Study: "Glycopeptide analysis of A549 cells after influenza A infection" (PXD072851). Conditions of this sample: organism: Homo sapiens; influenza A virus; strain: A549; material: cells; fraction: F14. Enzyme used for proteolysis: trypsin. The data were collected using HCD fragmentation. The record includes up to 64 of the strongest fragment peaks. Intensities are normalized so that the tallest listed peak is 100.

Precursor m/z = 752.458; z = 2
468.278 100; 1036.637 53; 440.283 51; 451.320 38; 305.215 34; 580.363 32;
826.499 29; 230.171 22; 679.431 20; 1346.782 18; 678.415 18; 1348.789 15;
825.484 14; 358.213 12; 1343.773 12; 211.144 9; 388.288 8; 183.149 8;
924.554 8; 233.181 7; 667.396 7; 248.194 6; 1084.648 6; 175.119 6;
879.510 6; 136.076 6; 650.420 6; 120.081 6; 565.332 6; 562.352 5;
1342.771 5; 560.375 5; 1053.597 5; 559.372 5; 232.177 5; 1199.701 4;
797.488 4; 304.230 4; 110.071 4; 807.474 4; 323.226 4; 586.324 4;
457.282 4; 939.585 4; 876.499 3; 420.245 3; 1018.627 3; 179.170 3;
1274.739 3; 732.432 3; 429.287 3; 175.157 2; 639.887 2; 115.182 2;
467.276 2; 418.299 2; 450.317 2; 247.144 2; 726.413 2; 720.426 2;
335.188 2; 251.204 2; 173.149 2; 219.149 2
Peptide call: [+304.2071]-YPIFVEK[+304.2071]
Assignment confidence: 0.99
Next best: nothing close
Modified residues: a TMTpro tag on the N-terminus and a TMTpro tag on K7 | Formula: C61[13C]14H116N10[15N]4O17 | Theoretical neutral mass: 1502.8994 Da | Intensity explained: 72% | Bond coverage: 6 of 6 | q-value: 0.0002 | Source protein: 26S proteasome non-ATPase regulatory subunit 5 (PSMD5, Q16401) | Residues: 293-299 | Organism: Homo sapiens | Precursor neutral mass: 1502.901 Da
Ions assigned: 451.320 -> y1 +K[+304.2071], 580.363 -> y2 +E, 679.431 -> y3 +V, 826.499 -> y4 +F, 939.585 -> y5 +I, 1036.637 -> y6 +P, 468.278 -> b1 +[+304.2071]-Y, 565.332 -> b2 +P, 678.415 -> b3 +I, 825.484 -> b4 +F, 924.554 -> b5 +V, 1053.597 -> b6 +E, 562.352 -> y2-H2O, 1018.627 -> y6-H2O, 807.474 -> b4-H2O, 440.283 -> a1, 650.420 -> a3, 797.488 -> a4, 183.149 -> internal PI-CO, 211.144 -> internal PI, 219.149 -> internal FV-CO, 247.144 -> internal FV, 358.213 -> internal PIF, 457.282 -> internal PIFV, 586.324 -> internal PIFVE, 120.081 -> immonium F, 136.076 -> immonium Y, 305.215 -> intact tag